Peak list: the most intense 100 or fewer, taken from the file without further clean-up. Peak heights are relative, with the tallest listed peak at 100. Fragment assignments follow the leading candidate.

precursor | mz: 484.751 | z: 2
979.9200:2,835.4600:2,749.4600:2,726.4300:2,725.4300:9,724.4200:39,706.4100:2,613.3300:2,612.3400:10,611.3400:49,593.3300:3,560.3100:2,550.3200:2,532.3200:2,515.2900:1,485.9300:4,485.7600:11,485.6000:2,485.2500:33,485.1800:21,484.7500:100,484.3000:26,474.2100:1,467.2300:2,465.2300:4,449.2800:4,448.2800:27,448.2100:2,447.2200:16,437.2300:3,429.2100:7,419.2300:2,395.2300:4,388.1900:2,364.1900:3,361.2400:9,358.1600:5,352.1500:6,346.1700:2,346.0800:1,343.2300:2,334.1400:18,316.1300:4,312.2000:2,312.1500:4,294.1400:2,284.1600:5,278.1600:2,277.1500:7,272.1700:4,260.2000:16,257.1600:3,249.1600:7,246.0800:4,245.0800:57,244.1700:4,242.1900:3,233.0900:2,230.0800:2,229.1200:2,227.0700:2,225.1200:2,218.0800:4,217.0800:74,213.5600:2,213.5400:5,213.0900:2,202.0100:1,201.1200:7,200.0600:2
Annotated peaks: 484.7500 prec²⁺, 217.0800 a2, 245.0800 b2, 611.3400 y5, 724.4200 y6, 485.2500 prec²⁺ iso1, 448.2800 y4, 334.1400 internal-YST-H2O, 260.2000 y2, 612.3400 y5 iso1, 361.2400 y3, 725.4300 y6 iso1, 352.1500 internal-YST, 358.1600 b3, 449.2800 y4 iso1, 593.3300 y5-H2O, 706.4100 y6-H2O, 343.2300 y3-H2O, 227.0700 b2-H2O, 726.4300 y6 iso2, 835.4600 y7-H2O
Top candidate: DELYSTIK [very strong]
Mods: none
Matched intensity: 69%
Backbone bonds with an ion: 5 of 7
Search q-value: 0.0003
Neutral mass: 967.487 Da
Specificity: one end was not made by the enzyme

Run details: Sample species: Rattus norvegicus. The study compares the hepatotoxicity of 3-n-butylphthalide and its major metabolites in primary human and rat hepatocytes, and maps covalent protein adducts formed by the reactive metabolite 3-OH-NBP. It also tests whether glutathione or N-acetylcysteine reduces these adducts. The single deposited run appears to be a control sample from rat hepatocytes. Cleavage enzyme: trypsin. For these measurements the instrument was Q Exactive HF-X.